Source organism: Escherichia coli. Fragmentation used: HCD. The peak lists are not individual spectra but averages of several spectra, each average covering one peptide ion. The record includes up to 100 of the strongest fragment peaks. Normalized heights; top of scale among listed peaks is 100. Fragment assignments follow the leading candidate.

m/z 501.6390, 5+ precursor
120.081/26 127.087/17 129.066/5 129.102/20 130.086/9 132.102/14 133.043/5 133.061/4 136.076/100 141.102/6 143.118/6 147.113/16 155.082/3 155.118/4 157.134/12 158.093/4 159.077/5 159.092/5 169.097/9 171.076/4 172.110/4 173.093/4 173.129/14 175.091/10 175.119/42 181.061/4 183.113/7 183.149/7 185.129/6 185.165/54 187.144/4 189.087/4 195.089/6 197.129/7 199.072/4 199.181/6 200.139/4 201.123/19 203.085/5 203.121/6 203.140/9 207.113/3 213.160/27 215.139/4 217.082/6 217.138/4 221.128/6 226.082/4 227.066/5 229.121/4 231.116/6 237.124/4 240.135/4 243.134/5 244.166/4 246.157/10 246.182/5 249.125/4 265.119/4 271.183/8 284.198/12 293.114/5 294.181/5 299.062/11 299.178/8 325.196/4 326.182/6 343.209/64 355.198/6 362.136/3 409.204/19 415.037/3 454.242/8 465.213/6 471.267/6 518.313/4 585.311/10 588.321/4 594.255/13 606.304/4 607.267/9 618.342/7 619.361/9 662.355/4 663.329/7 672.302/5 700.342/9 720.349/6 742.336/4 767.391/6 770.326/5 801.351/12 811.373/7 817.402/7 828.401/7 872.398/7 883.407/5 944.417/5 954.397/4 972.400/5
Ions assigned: 175.119 = y1+ | 246.157 = y2+ | 343.209 = y3+ | 172.110 = y3++ | 471.267 = y4+ | 585.311 = y5+ | 700.342 = y6+ | 828.401 = y7+ | 213.160 = b2+ | 284.198 = b3+ | 158.093 = y1-NH3+ | 325.196 = y3-H2O+ | 326.182 = y3-NH3+ | 811.373 = y7-NH3+ | 185.165 = a2+ | 133.043 = imm(C(cam)) | 136.076 = imm(Y)
Plausible peptides:
1) LVAMGGIGHTSC[Carbamidomethyl]LYTDQDNQPAR | 0.90
Mods: carbamidomethylation on C12
Chemical formula: C104H166N32O36S2
Calculated mass: 2503.1584 Da
Protein's organism: Escherichia coli
Residues whose order the peaks leave open: L1-V2, M4-D16